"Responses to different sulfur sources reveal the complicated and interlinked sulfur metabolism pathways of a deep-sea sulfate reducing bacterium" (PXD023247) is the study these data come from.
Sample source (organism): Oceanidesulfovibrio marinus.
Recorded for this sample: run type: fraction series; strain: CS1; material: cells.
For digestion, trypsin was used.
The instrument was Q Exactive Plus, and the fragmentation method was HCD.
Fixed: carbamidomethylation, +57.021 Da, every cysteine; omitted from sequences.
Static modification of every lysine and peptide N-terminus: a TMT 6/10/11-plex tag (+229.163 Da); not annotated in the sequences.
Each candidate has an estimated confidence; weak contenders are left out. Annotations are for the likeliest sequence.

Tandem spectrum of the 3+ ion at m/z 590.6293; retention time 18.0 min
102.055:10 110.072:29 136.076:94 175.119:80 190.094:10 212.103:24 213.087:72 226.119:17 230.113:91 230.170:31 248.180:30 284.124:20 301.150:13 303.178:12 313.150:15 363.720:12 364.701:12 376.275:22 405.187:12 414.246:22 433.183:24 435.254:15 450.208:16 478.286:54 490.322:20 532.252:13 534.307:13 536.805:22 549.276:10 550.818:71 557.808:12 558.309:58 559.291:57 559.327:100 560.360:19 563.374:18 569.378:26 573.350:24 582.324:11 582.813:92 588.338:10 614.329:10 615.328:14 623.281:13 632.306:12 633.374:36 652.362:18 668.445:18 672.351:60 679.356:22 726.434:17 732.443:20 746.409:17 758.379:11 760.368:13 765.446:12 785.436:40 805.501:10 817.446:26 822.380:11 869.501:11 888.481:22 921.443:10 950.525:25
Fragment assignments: [(175.119, "y1 +R"), (623.281, "y5"), (822.380, "y7 +AQ"), (615.328, "b4"), (672.351, "b5 +G"), (785.436, "b6 +I"), (758.379, "y7-64"), (921.443, "y8-64"), (102.055, "imm. E"), (136.076, "imm. Y"), (230.170, "cleaved tag")]
ID: EQGAGIYAQTM(ox)AER 90%
Calculated monoisotopic mass: 1768.8617 Da
Precursor error: +2.5 ppm
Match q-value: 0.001
From protein: Alpha/beta hydrolase (DQK91_20370, A0A6P1ZCA5)
Protein positions: 58-71
Organism: Oceanidesulfovibrio marinus
Residues the ladder does not order: E1-A4, A8-Q9, T10-E13